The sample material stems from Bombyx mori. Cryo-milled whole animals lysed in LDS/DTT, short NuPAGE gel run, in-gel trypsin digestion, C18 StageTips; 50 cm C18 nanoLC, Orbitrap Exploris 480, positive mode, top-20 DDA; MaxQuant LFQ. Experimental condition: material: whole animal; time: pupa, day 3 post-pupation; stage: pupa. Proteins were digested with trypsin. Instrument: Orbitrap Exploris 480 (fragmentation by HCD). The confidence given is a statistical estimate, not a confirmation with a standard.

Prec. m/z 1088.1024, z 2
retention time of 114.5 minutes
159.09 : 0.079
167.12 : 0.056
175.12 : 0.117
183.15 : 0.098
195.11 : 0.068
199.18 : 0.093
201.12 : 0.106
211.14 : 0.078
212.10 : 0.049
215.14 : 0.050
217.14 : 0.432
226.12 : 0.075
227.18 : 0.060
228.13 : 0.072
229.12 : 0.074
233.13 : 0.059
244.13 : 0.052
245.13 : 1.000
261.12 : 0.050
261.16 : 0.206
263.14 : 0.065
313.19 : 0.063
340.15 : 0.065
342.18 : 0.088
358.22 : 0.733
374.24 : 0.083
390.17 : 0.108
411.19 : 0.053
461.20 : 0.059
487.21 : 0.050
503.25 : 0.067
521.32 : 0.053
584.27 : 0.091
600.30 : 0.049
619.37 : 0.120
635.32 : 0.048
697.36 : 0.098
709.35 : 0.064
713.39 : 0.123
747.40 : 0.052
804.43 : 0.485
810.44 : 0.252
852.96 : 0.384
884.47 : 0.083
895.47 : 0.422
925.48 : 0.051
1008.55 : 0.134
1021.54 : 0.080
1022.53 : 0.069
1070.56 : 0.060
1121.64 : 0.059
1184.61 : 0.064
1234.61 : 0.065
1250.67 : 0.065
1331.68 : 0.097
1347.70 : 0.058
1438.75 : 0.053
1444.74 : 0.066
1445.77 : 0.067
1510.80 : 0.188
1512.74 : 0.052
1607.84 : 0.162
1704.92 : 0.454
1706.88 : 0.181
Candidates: {"MLLIPPPYEILPNYFINK": 0.99}
Modified residues: none; Formula: C107H163N21O25S; Theoretical neutral mass: 2174.1850 Da; Error: +2.4 ppm; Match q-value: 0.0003; Protein's organism: Bombyx mori; Measured neutral mass: 2174.190 Da; Order not fixed by the main ion series: M1-L2, P7-Y8, P12-Y14, N17-K18
Peak identities: 167.12: int PP-28; 183.15: int IP-28; 195.11: int PP; 199.18: int LL-28; 211.14: int IP; 212.10: int PN; 217.14: a(2); 227.18: int LL; 228.13: int IN; 233.13: int PY-28; 244.13: y(2)-17; 245.13: b(2); 261.12: int PY; 261.16: y(2); 358.22: b(3); 374.24: y(3); 390.17: int PYE; 503.25: int PYEI; 521.32: y(4); 635.32: int PNYFI; 697.36: int PPPYEI; 713.39: int PPYEIL; 804.43: y(13)^2; 852.96: y(14)^2; 895.47: y(7); 1008.55: y(8); 1121.64: y(9); 1250.67: y(10); 1510.80: y(12); 1607.84: y(13); 1704.92: y(14)